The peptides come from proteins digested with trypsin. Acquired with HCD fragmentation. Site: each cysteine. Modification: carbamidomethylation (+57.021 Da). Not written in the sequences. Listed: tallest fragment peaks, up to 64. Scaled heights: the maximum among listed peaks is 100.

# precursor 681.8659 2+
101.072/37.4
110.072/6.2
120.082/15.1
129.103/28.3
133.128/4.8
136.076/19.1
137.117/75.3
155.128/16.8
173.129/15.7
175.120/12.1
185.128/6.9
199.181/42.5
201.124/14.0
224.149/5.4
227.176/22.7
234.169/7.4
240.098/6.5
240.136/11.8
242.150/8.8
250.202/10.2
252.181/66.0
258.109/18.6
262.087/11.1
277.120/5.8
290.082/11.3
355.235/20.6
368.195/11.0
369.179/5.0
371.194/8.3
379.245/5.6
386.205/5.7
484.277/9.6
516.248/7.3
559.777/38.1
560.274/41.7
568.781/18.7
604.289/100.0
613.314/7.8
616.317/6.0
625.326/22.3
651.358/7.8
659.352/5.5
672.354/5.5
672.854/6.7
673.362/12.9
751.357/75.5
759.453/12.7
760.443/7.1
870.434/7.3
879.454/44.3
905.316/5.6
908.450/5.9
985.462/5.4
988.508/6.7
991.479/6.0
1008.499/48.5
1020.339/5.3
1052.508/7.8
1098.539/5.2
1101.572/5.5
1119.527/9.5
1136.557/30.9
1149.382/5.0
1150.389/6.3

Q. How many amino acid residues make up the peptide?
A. The peptide is 11 residues long.

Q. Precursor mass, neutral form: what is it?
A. 1361.717 Da, from (m/z − 1.00728) × 2.

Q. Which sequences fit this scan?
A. LLQEKFPNMSR
Estimated confidence: 99%
Could also be: -

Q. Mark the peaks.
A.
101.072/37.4 immonium Q
110.072/6.2 ?
120.082/15.1 immonium F
129.103/28.3 ?
133.128/4.8 ?
136.076/19.1 ?
137.117/75.3 ?
155.128/16.8 ?
173.129/15.7 ?
175.120/12.1 y1
185.128/6.9 ?
199.181/42.5 a2
201.124/14.0 ?
224.149/5.4 ?
227.176/22.7 b2
234.169/7.4 ?
240.098/6.5 QE-H2O internal
240.136/11.8 ?
242.150/8.8 LQ internal
250.202/10.2 ?
252.181/66.0 ?
258.109/18.6 QE internal
262.087/11.1 ?
277.120/5.8 ?
290.082/11.3 ?
355.235/20.6 b3
368.195/11.0 QEK-H2O internal
369.179/5.0 ?
371.194/8.3 LQE internal
379.245/5.6 ?
386.205/5.7 QEK internal
484.277/9.6 b4
516.248/7.3 ?
559.777/38.1 y9-H2O 2+
560.274/41.7 y9-NH3 2+
568.781/18.7 y9 2+
604.289/100.0 y5
613.314/7.8 ?
616.317/6.0 y10-H2O 2+
625.326/22.3 y10 2+
651.358/7.8 ?
659.352/5.5 ?
672.354/5.5 ?
672.854/6.7 p-H2O 2+
673.362/12.9 ?
751.357/75.5 y6
759.453/12.7 ?
760.443/7.1 ?
870.434/7.3 ?
879.454/44.3 y7
905.316/5.6 ?
908.450/5.9 ?
985.462/5.4 ?
988.508/6.7 ?
991.479/6.0 y8-NH3
1008.499/48.5 y8
1020.339/5.3 ?
1052.508/7.8 ?
1098.539/5.2 ?
1101.572/5.5 b9
1119.527/9.5 y9-NH3
1136.557/30.9 y9
1149.382/5.0 ?
1150.389/6.3 ?

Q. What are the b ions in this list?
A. b2, b3, b4 and b9.